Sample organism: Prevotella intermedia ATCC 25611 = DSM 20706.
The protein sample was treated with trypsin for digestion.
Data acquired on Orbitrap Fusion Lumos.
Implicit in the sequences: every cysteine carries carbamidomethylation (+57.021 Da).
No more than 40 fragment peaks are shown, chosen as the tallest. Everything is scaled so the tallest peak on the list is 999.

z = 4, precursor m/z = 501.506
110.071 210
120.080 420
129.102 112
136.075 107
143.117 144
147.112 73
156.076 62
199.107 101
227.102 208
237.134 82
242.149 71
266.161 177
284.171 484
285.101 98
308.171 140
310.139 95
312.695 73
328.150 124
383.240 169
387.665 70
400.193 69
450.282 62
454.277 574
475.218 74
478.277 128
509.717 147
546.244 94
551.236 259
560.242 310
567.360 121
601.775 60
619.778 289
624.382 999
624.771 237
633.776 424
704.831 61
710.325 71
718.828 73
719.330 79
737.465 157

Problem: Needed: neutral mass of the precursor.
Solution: 2001.995 Da, calculated as (m/z − 1.00728) × 4.

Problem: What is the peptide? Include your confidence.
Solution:
1. HM(ox)SEKYPETFIGIAVHK: 99%

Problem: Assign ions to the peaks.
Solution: y6 624.382 | y4 454.277 | y2 284.171 | b10(2+) 633.776 | imm(F) 120.080 | b9(2+) 560.242 | b9-H2O(2+) 551.236 | b10-H2O(2+) 624.771 | imm(H) 110.071 | PE internal 227.102 | y2-H2O 266.161 | y3 383.240 | y7 737.465 | b8(2+) 509.717 | AVH internal 308.171 | PET internal 328.150 | y5 567.360 | y1-H2O 129.102 | imm(Y) 136.075 | PE-CO internal 199.107 | b2 285.101 | PET-H2O internal 310.139 | VH internal 237.134 | b12(2+)+i 719.330 | PETF internal 475.218 | y1 147.112 | b12(2+) 718.828 | y6(2+) 312.695 | GIA internal 242.149 | b6-H2O(2+) 387.665

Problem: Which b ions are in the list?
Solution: b2, b8, b9, b10 and b12.